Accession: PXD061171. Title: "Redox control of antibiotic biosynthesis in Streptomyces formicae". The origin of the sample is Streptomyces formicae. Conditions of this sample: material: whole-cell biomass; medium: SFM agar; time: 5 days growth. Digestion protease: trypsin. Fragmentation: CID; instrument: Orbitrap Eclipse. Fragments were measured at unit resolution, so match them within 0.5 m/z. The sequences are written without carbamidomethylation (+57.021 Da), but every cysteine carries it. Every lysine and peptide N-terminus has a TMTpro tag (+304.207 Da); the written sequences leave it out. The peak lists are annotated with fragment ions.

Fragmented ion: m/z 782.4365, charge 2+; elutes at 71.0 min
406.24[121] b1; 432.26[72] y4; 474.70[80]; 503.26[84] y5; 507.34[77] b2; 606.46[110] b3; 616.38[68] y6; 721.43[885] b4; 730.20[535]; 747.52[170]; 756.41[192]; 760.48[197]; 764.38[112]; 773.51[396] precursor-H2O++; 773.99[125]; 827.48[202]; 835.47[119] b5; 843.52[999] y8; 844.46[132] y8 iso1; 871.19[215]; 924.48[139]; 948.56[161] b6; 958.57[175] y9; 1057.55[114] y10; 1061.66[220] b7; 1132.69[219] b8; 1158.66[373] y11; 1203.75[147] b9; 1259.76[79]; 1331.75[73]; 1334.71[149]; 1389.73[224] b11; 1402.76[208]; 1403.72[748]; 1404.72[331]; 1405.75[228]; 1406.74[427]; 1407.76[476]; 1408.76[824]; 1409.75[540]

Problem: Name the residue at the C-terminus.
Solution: Residue: arginine (R).

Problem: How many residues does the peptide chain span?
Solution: It has 12 residues.

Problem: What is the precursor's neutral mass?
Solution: The calculation (m/z − 1.00728) × 2 returns 1562.858 Da.

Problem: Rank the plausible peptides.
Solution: {"TTVDNLLAAGER": "99%"}

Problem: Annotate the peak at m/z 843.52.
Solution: The m/z 843.52 peak is y8, meaning the last 8 residues (NLLAAGER), charge 1+.

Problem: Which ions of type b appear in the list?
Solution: b1, b2, b3, b4, b5, b6, b7, b8, b9 and b11.

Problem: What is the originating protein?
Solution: Putative secreted protein (KY5_0672, A0A291Q1S5), residues 73 to 84.

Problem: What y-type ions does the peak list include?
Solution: y4, y5, y6, y8, y9, y10 and y11.